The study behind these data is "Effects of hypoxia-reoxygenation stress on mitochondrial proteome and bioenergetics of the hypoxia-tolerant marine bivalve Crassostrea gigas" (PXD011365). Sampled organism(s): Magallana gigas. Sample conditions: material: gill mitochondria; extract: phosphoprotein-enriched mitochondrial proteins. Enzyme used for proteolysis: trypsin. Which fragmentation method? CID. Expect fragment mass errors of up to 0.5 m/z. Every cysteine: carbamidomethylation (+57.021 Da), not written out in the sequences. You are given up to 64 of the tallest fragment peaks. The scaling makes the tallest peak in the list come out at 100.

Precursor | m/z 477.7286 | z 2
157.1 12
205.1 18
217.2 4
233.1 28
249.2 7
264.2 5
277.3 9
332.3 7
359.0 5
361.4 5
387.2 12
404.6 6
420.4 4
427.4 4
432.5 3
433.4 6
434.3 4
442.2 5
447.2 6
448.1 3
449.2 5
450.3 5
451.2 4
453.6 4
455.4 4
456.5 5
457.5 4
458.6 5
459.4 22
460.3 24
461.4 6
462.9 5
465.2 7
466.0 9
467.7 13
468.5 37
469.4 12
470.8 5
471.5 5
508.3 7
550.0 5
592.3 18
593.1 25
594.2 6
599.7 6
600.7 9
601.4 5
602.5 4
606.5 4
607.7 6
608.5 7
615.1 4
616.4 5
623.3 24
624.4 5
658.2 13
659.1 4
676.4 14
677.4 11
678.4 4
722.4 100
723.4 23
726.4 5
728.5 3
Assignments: 361.4 y2 +WR | 508.3 y3 +F | 623.3 y4 +D | 722.4 y5 +V | 233.1 b2 +TM | 332.3 b3 +V | 447.2 b4 +D | 157.1 y1-H2O | 205.1 a2 | 468.5 parent-H2O^2 | 624.4 y4+i | 723.4 y5+i
Suggested sequence: TMVDFWR
P(correct): 99%
Chemical formula: C44H63N11O11S
Precursor mass error: -0.3 ppm
Share of listed intensity explained: 42%
Bond coverage: 4 of 6